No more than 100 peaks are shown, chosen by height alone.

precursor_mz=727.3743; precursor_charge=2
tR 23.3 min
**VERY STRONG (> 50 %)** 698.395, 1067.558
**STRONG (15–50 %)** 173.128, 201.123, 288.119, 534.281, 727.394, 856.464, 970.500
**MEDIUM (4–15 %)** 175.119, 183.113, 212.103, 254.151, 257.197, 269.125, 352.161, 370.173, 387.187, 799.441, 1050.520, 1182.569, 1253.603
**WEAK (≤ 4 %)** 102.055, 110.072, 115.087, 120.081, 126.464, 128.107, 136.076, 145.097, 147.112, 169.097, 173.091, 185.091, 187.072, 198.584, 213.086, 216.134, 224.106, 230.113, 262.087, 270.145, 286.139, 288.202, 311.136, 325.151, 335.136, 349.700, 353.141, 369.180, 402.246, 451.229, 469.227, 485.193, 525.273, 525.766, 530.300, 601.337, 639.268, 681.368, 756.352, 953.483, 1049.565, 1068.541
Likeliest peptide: VTADPNGTPAQNLR
Assignment confidence: 0.99
Other contenders: nothing close
Molecular formula: C60H100N20O22
Calculated mass: 1452.7321 Da
Bonds covered: 11 of 13
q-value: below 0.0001
From protein: Uncharacterized protein (SMACR_01469, A0A8S8ZTA1)
Species: Sordaria macrospora
Stretches of unproven order: V1-T2, A3-D4
Assignments: 145.097 internal TA-CO; 169.097 internal PA; 173.091 internal TA; 173.128 a2; 175.119 y1; 183.113 b2-H2O; 185.091 internal DP-CO; 187.072 internal AD; 201.123 b2; 212.103 internal PN; 213.086 internal DP; 254.151 b3-H2O; 269.125 internal PNG; 270.145 internal TPA; 288.119 internal TAD; 288.202 y2; 369.180 b4-H2O; 370.173 internal PNGT; 387.187 b4; 402.246 y3; 525.273 y10-H2O^2+; 525.766 y10-NH3^2+; 530.300 y4; 534.281 y10^2+; 601.337 y5; 681.368 y6-NH3; 698.395 y6; 756.352 b8; 799.441 y7; 856.464 y8; 953.483 y9-NH3; 970.500 y9; 1050.520 y10-NH3; 1067.558 y10

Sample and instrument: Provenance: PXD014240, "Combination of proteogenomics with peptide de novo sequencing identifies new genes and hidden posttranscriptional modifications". Sample species: Sordaria macrospora. The digest was prepared with trypsin.